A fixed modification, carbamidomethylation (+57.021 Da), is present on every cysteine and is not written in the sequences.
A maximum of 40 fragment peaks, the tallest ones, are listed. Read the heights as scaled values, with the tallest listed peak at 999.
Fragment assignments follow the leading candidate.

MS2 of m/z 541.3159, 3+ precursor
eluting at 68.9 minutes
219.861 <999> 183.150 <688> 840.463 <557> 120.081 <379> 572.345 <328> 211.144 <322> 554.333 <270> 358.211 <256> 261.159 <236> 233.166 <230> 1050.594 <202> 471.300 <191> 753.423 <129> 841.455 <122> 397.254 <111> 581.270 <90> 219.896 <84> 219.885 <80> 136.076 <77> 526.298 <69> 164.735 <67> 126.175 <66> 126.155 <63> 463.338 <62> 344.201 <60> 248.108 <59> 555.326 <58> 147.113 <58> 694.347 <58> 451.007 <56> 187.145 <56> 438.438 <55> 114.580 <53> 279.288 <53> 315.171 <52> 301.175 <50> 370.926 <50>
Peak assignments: 147.113 (y_1); 397.254 (y_3); 526.298 (y_4); 753.423 (y_6); 840.463 (y_7); 1050.594 (y_9); 211.144 (b_2); 358.211 (b_3); 471.300 (b_4); 572.345 (b_5); 554.333 (b_5-H2O); 183.150 (a_2); 233.166 (IF-CO internal); 261.159 (IF internal); 120.081 (immonium F)
Peptide matches:
* PIFLTPLSNLEHLK (prob. 99%)
Modified residues: none; Chemical formula: C77H124N18O20; Theoretical neutral mass: 1620.9239 Da; Error: +1.2 ppm; Bonds covered: 9 of 13; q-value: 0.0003; From protein: Titin (sls, Q9I7U4); Residues: 2089-2102

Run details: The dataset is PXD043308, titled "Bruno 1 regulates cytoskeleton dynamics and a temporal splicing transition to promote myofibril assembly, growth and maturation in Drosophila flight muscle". Species of origin: Drosophila melanogaster. Recorded for this sample: material: flight muscle. Protein cleavage by trypsin. The spectra come from Q Exactive HF, and fragmentation was by HCD.